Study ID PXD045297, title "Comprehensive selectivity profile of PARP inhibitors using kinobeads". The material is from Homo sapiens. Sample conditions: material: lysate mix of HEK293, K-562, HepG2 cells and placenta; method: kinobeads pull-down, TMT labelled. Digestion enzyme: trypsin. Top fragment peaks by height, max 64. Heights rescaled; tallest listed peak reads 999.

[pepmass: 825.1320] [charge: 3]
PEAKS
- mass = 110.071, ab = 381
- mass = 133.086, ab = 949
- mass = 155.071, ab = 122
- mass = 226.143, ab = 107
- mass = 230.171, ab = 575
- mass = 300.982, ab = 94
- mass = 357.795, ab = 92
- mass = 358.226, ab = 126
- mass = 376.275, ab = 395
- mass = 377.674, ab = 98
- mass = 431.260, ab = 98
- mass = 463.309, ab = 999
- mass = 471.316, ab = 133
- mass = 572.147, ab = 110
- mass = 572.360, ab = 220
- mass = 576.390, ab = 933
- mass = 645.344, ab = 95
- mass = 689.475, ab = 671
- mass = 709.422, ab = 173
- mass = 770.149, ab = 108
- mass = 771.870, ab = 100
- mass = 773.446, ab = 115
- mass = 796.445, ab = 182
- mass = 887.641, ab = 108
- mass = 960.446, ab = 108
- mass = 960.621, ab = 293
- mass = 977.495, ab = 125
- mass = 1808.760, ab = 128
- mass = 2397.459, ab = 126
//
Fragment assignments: {"376.275": "y1", "463.309": "y2", "576.390": "y3", "689.475": "y4", "960.621": "y7", "358.226": "b1", "471.316": "b2", "572.360": "b3", "709.422": "b4", "796.445": "b5", "110.071": "immonium H", "230.171": "whole tag"}
Assignment: (+229.16)-QLTHSLGGGTGSGMGTLLISK(+229.16), 50%; else (+229.16)-QLTHSLGGGTGSGMGTLLLSK(+229.16), 50%
I/L variants: identical fragment masses.
Precursor neutral mass: 2472.374 Da